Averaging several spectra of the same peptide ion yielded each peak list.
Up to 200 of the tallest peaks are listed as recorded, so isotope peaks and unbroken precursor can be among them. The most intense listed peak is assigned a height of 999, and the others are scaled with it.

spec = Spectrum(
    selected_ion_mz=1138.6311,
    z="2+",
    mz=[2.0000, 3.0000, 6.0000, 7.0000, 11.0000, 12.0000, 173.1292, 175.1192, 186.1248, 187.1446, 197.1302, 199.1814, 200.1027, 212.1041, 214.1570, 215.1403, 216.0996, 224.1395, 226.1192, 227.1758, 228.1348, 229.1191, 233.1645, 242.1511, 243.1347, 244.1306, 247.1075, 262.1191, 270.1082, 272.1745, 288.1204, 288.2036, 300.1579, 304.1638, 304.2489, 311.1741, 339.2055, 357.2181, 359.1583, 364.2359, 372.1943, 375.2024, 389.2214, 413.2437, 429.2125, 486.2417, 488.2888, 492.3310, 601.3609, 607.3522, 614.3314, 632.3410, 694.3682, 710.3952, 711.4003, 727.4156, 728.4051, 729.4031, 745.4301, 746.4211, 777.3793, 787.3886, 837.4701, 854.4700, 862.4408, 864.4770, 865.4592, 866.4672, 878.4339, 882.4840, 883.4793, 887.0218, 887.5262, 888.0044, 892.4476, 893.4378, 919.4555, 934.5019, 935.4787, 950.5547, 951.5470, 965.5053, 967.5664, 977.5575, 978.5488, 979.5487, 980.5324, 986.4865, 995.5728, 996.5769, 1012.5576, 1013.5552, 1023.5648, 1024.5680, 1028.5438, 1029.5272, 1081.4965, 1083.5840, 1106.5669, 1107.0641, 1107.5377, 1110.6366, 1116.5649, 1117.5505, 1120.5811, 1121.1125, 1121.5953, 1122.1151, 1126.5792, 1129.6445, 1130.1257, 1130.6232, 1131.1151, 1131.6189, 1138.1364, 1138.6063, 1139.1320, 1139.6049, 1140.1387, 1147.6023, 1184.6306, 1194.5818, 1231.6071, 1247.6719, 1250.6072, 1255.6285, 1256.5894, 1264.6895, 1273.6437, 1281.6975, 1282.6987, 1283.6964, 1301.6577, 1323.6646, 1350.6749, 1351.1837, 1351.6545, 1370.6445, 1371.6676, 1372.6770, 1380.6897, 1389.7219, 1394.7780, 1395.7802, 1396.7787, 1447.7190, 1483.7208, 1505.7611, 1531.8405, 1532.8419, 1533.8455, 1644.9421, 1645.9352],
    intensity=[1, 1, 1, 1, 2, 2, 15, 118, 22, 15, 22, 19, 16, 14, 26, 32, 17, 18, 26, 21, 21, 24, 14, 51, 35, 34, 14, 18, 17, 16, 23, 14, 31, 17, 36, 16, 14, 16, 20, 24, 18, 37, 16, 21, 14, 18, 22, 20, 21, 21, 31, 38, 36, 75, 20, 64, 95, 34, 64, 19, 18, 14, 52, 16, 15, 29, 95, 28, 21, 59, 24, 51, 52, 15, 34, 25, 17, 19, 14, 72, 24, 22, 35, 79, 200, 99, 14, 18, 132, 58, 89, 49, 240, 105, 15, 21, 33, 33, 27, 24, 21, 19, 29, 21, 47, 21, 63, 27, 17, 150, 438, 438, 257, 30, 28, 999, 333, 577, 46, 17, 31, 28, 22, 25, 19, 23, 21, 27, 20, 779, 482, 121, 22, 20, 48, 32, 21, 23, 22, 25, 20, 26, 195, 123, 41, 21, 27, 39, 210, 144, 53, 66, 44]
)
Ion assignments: y1 (175.1192); internal LL-CO (199.1814); a2 (214.1570); b2-H2O (224.1395); internal LL (227.1758); b2 (242.1511); internal DK (244.1306); y2 (304.1638); internal DKL (357.2181); internal LHL (364.2359); b3-NH3 (372.1943); y3 (375.2024); b3 (389.2214); b4-H2O (486.2417); y4 (488.2888); internal KLHL (492.3310); y5 (601.3609); b5-H2O (614.3314); b5 (632.3410); b6-H2O (727.4156); b6-NH3 (728.4051); b6-NH3 M+1 (729.4031); b6 (745.4301); b6 M+1 (746.4211); b7-H2O (864.4770); b7-NH3 (865.4592); b7-NH3 M+1 (866.4672); b7 (882.4840); b7 M+1 (883.4793); y15++ (887.0218); y15++ M+1 (887.5262); a8 (967.5664); b8-H2O (977.5575); b8-NH3 (978.5488); b8-NH3 M+1 (979.5487); b8 (995.5728); b8 M+1 (996.5769); y8 (1012.5576); y8 M+1 (1013.5552); y9 (1083.5840); parent-H2O++ (1129.6445); parent-NH3++ (1130.1257); parent-NH3++ M+1 (1130.6232); parent-NH3++ M+2 (1131.1151); parent-NH3++ M+3 (1131.6189); y10 (1184.6306); b11-NH3 (1247.6719); b11 (1264.6895); y11 (1281.6975); y11 M+1 (1282.6987); y11 M+2 (1283.6964); y12 (1394.7780); y12 M+1 (1395.7802); y12 M+2 (1396.7787); y13 (1531.8405); y13 M+1 (1532.8419); y13 M+2 (1533.8455); y14 (1644.9421); y14 M+1 (1645.9352)
Candidate: QLFDKLHLPTAPWQLLAER (confidence 0.99)
Theoretical neutral mass: 2275.2477 Da
Intensity explained: 57%
Protein: N5-carboxyaminoimidazole ribonucleotide synthase (purK, P09029)
Residues: 85-103
Protein's organism: Escherichia coli

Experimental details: Sample origin: Escherichia coli. Fragmentation | HCD.